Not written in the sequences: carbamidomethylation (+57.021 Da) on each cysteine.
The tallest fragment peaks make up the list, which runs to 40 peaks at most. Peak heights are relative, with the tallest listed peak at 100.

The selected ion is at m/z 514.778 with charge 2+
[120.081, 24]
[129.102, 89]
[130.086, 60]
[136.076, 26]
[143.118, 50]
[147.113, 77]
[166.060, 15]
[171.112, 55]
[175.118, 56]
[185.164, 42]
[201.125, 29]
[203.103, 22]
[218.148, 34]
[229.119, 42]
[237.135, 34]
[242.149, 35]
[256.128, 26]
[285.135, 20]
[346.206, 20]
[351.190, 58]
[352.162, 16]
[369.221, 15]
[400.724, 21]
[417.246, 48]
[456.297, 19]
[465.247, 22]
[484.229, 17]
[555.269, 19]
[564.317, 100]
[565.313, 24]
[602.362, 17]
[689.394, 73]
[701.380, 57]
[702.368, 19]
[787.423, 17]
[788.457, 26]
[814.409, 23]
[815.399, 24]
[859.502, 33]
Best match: LDVHFAGAAK (99%)
Modifications: none
Intensity explained: 53%
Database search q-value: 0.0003
Measured neutral mass: 1027.541 Da
Peak identities:
ion	m/z
F immonium	120.081
y1-H2O	129.102
y1-NH3	130.086
y1	147.113
a2	201.125
y2	218.148
b2	229.119
int VH	237.135
int HF	285.135
y4	346.206
y7++	351.190
int DVH	352.162
y8++	400.724
y5	417.246
b4	465.247
y6	564.317
y7	701.380

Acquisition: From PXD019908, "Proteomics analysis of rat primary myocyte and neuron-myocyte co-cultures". The sample is from Rattus norvegicus. Recorded for this sample: material: neonatal cardiomyocyte and sympathetic neuron co-culture cells; treatment: co-culture with sympathetic stellate neurons. For digestion, trypsin was used. The peptides were measured on Q Exactive.